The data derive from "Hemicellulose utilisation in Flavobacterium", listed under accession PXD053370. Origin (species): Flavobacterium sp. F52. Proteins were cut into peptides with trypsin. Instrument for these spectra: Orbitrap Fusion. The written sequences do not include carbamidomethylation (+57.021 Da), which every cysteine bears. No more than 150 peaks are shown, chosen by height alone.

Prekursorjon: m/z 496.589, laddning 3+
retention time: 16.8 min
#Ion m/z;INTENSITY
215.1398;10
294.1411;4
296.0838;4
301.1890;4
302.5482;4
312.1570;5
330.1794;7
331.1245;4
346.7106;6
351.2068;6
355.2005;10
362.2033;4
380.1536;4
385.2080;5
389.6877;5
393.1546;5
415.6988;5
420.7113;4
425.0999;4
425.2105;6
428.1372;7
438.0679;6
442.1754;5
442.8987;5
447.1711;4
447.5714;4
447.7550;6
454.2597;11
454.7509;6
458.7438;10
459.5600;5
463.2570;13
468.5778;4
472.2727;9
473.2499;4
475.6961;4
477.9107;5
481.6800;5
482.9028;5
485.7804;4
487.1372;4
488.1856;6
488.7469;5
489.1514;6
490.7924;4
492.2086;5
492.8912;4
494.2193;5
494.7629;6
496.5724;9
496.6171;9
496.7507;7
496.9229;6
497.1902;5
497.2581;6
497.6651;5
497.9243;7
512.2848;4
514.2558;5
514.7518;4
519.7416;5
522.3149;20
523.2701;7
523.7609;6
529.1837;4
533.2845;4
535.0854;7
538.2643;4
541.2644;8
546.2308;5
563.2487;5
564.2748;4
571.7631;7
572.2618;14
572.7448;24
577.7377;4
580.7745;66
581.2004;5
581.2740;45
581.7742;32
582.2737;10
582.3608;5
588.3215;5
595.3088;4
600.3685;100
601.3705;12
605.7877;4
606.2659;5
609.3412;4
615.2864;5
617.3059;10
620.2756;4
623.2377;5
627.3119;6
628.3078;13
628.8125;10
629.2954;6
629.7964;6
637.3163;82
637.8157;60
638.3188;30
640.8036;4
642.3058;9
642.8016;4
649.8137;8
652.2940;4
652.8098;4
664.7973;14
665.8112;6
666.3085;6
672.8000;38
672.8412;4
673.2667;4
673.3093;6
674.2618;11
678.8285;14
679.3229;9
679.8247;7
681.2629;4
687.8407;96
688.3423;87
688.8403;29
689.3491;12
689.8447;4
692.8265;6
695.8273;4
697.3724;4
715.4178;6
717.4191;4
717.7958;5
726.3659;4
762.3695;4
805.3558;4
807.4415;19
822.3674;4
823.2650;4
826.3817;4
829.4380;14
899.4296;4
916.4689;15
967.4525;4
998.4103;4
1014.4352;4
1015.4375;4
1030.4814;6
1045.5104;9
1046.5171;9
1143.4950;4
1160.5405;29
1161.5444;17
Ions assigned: 215.1398 = b2, 331.1245 = ESN internal, 425.2105 = y11(3+), 458.7438 = y8(2+), 514.2558 = y9-18(2+), 523.2701 = y9(2+), 571.7631 = y10-18(2+), 572.2618 = y10-17(2+), 580.7745 = y10(2+), 581.2740 = y10(2+)+i, 581.7742 = y10(2+)+2i, 582.2737 = y10(2+)+3i, 582.3608 = y5-18, 600.3685 = y5, 601.3705 = y5+i, 628.3078 = y11-18(2+), 628.8125 = y11-18(2+)+i, 637.3163 = y11(2+), 637.8157 = y11(2+)+i, 638.3188 = y11(2+)+2i, 678.8285 = y12-18(2+), 687.8407 = y12(2+), 688.3423 = y12(2+)+i, 688.8403 = y12(2+)+2i, 829.4380 = y7, 899.4296 = y8-17, 916.4689 = y8, 967.4525 = b9-18, 1045.5104 = y9, 1046.5171 = y9+i, 1143.4950 = y10-17, 1160.5405 = y10, 1161.5444 = y10+i
Peptide: ITIDESNDPEKVK (confidence 99%)
Monoisotopic mass: 1486.7515 Da | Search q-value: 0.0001